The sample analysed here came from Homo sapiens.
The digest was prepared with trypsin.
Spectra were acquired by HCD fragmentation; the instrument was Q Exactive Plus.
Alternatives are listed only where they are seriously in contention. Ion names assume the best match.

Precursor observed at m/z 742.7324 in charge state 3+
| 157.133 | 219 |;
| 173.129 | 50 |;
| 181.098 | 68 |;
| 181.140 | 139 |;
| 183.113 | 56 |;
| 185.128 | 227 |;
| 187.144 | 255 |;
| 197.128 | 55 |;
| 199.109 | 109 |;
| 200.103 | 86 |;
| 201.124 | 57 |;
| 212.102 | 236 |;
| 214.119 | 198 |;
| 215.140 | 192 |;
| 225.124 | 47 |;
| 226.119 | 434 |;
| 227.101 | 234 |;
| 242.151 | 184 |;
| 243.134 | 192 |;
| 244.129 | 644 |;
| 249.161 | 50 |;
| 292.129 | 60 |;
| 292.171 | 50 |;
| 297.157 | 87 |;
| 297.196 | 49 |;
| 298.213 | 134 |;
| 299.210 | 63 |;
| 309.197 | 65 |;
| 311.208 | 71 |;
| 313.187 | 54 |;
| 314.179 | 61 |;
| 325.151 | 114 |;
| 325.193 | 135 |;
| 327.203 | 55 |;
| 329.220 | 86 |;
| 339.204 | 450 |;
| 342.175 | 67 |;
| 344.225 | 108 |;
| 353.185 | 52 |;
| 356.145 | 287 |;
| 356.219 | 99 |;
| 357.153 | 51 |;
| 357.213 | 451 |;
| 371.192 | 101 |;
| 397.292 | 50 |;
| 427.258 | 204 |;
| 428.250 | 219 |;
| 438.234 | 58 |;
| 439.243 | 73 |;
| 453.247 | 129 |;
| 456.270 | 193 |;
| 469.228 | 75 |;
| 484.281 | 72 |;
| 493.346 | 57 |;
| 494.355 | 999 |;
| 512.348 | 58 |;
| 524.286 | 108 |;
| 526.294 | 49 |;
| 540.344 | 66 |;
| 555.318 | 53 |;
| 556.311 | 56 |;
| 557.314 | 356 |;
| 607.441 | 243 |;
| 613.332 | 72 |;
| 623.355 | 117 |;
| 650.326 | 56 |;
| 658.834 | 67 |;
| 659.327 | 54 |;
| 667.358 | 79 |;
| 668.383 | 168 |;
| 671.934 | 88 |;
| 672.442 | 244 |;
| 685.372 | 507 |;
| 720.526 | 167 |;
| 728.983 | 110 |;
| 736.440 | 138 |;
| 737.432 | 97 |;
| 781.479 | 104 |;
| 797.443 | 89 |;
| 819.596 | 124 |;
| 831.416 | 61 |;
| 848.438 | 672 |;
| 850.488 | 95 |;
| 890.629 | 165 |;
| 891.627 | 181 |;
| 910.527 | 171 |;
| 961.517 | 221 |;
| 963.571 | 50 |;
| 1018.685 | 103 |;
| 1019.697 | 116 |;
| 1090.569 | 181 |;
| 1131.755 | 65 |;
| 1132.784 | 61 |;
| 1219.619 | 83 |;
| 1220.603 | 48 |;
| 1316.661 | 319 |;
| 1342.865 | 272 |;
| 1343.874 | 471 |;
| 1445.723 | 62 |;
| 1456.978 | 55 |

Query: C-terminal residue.
R = arginine.

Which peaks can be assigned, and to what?
y1 (181.14) | y2 (309.20) | y3 (456.27) | y4 (557.31) | y5 (685.37) | y6 (848.44) | y7 (961.52) | y8 (1090.57) | y9 (1219.62) | y10 (1316.66) | y10^2+ (658.83) | y11 (1445.72) | b2 (185.13) | b3 (298.21) | b4 (427.26) | b5 (540.34) | b7 (781.48) | b8 (910.53) | y2-17 (292.17) | y3-17 (439.24) | y5-18 (667.36) | y6-17 (831.42) | y10-17^2+ (650.33) | a2 (157.13) | a5 (512.35) | internal-ELQ-18 (353.19) | internal-EPE (356.15) | internal-LLE (356.22) | internal-ELQ (371.19) | internal-LEPE (469.23) | internal-LELQ (484.28)

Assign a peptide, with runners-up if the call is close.
ALLELQLEPEELYQTFQR(+6.02), 0.99

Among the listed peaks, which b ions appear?
b2, b3, b4, b5, b7 and b8.

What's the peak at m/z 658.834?
At m/z 658.834: y10^2+, corresponding to the last 10 residues (PEELYQTFQR), charge 2+.

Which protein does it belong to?
Elongation factor 2 (EEF2, P13639), residues 163 to 180.